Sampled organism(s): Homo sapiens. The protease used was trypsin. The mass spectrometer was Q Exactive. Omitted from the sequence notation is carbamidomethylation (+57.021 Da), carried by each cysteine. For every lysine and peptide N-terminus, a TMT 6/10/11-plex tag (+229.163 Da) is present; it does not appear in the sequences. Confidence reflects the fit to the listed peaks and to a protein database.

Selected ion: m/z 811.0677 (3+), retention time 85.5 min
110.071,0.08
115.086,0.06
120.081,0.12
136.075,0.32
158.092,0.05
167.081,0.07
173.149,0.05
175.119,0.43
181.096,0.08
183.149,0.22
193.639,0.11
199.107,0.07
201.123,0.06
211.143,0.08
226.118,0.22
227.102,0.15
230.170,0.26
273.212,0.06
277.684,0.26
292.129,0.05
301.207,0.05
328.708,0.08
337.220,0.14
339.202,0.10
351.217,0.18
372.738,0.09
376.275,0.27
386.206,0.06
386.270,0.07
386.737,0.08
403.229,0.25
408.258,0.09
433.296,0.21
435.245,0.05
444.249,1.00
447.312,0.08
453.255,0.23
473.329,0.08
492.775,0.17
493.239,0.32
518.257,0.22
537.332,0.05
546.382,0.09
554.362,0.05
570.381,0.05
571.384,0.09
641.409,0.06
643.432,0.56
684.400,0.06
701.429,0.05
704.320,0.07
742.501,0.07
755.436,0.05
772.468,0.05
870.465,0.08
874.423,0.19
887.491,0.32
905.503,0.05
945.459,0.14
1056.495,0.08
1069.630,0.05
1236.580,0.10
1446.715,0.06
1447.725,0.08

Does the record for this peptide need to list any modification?
Yes: phosphorylation on S3.

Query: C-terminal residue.
It is arginine (R).

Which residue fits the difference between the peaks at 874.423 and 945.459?
The peaks are 71.036 apart, matching alanine (A) with residue mass 71.037.

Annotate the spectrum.
444.249 = b6-H3PO4++, 175.119 = y1, 493.239 = b6++, 887.491 = b6-H3PO4, 136.075 = Y immonium, 277.684 = b3-H3PO4++, 230.170 = whole tag, 403.229 = y3, 518.257 = y4, 183.149 = internal PI-CO, 874.423 = y8, 351.217 = b4-H3PO4++, 492.775 = b7-H3PO4++, 945.459 = y9, 120.081 = F immonium, 193.639 = b1++, 1236.580 = y11, 1056.495 = y10-NH3, 211.143 = internal PI, 1447.725 = y13 iso1, 386.737 = b5-H3PO4++, 704.320 = y6, 386.270 = b1, 1446.715 = y13, 386.206 = y3-NH3, 292.129 = internal YQ, 701.429 = b4-H3PO4, 554.362 = b3-H3PO4, 158.092 = y1-NH3, 772.468 = b5-H3PO4

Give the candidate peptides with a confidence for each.
RVS(ph)FADPIYQAGLADDIDR [0.99]

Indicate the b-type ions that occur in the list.
b1 and b6.

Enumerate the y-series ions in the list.
y1, y3, y4, y6, y8, y9, y11 and y13.

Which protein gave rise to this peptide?
Telomere-associated protein RIF1 (RIF1, Q5UIP0), residues 2203 to 2221.

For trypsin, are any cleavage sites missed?
Missed sites: 1, after R1.